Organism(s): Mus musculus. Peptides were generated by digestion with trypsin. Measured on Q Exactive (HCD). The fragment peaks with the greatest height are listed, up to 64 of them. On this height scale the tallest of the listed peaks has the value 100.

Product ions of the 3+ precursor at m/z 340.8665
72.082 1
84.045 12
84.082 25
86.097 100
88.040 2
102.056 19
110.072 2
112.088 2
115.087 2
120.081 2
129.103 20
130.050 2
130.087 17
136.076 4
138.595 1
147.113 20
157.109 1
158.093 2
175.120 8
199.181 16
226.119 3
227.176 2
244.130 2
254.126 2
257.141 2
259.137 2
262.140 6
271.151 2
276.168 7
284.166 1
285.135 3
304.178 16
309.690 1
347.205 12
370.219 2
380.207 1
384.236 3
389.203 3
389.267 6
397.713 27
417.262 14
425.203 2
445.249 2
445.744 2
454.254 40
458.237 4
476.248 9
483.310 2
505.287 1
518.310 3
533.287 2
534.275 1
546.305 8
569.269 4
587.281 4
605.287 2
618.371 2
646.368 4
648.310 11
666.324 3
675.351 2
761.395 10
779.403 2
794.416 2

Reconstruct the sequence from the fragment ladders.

Neutral precursor mass: 1019.578 Da, from m/z 340.8665 at charge 3+.

Starting from water plus a proton (19.018), the y series reads from the C-terminus:
y1 147.113: +128.095 = K
y2 262.140: +115.027 = D
y3 425.203: +163.063 = Y
y ion 794.416: +369.213 = a gap that this step does not resolve
What remains between the final y ion and the whole peptide (MH+)? 226.17 = tentatively L/I + L/I

From these steps alone: <226.17><369.213>YDK.

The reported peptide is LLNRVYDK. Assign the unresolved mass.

The gap of 226.17 is LL, calculated 226.168.
The gap of 369.213 is NRV, calculated 369.212.
Its calculated mass is 1019.576 Da, and the precursor gives 1019.578.

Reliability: very high
Matched peaks:
147.113  y1
262.140  y2
425.203  y3
794.416  y6
397.713  y6²⁺
454.254  y7²⁺
227.176  b2
129.103  y1-H2O
130.087  y1-NH3
244.130  y2-H2O
254.126  y4-NH3²⁺
389.203  y6-NH3²⁺
445.249  y7-H2O²⁺
445.744  y7-NH3²⁺
199.181  a2
271.151  internal NR
370.219  internal NRV
384.236  internal LNR
533.287  internal NRVY
72.082  Imm-V
84.082  Imm-K-NH3
86.097  Imm-L/I
88.040  Imm-D
112.088  Imm-R-NH3
136.076  Imm-Y
Likely also present: RFLEEATR/3 at m/z 341.19, with y1 175.120, y2 276.168, b2 304.178, y3 347.205, b3 417.262, y4 476.248, b4 546.305, y5 605.287, b5 675.351